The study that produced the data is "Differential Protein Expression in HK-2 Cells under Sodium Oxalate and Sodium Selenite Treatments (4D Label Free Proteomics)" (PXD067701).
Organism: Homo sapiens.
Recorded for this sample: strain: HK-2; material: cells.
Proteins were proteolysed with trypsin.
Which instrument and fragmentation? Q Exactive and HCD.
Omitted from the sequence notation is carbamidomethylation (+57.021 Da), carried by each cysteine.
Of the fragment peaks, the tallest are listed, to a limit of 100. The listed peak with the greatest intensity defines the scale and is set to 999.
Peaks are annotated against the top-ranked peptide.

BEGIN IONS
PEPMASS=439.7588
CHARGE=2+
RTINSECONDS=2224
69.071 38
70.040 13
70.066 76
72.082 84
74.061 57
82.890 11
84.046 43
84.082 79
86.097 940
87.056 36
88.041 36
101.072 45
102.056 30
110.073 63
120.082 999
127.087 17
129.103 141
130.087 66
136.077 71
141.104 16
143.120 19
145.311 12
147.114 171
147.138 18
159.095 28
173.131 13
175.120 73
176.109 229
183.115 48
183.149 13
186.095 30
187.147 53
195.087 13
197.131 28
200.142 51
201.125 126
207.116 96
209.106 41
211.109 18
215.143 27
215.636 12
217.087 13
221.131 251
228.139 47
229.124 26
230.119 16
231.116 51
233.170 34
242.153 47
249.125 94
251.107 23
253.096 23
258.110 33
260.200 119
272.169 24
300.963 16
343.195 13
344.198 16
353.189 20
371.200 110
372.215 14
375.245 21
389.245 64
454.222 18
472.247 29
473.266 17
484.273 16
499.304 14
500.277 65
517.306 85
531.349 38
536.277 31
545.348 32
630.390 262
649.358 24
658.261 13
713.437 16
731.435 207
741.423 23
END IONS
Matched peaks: 74.06 [Imm-T], 84.05 [Imm-E-H2O], 84.08 [Imm-K-NH3], 86.10 [Imm-L/I], 101.07 [Imm-Q], 102.06 [Imm-E], 120.08 [Imm-F], 129.10 [y1-H2O], 130.09 [y1-NH3], 147.11 [y1], 187.15 [internal-TL-CO], 197.13 [internal-TL-H2O], 215.14 [internal-TL], 221.13 [a2], 231.12 [b2-H2O], 242.15 [internal-LQ], 249.13 [b2], 258.11 [internal-QE], 260.20 [y2], 344.20 [b3-H2O], 371.20 [internal-LQE], 372.22 [y3-NH3], 389.25 [y3], 472.25 [internal-TLQE], 500.28 [y4-NH3], 517.31 [y4], 630.39 [y5], 713.44 [y6-H2O], 731.44 [y6]
Candidates:
1. FTLQELK [0.99]
Modified residues: none
Mass error: +13.8 ppm
Bonds covered: 6 of 6
Protein match: Ran GTPase-activating protein 1 (RANGAP1, P46060)
Species: Homo sapiens
Specificity: one end was not made by the enzyme
Stretches of unproven order: none